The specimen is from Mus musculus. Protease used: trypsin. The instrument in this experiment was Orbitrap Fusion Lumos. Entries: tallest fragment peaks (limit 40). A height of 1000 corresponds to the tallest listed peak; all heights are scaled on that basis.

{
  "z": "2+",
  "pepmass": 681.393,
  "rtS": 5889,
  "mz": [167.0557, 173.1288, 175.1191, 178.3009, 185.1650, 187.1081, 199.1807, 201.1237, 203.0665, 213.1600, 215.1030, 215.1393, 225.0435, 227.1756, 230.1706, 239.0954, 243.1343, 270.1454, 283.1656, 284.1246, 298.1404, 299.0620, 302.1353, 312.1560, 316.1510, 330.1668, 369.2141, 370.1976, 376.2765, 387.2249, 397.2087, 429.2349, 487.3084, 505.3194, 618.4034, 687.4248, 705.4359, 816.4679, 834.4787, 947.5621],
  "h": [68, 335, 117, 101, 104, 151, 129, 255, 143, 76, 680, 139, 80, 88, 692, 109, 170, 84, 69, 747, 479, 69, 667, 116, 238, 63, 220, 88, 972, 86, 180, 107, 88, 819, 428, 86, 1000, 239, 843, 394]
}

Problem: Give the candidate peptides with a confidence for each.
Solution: VDSLLESLEK(tmt)
How sure: 99%
Could also be: nothing close

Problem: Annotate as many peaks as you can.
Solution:
  705.4359 y4
  376.2765 y1
  834.4787 y5
  505.3194 y2
  284.1246 b3-18
  230.1706 whole tag
  215.1030 b2
  302.1353 b3
  298.1404 internal DSL-18
  618.4034 y3
  947.5621 y6
  173.1288 internal SL-28
  201.1237 internal SL
  816.4679 y5-18
  316.1510 internal DSL
  397.2087 b4-18
  243.1343 internal LE
  187.1081 a2
  203.0665 internal DS
  215.1393 internal LE-28
  199.1807 internal LL-28
  312.1560 internal LES-18
  429.2349 internal DSLL
  487.3084 y2-18
  227.1756 internal LL
  687.4248 y4-18
  330.1668 internal LES

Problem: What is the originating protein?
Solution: Heterogeneous nuclear ribonucleoproteins C1/C2 (Hnrnpc, Q9Z204), residues 208 to 217.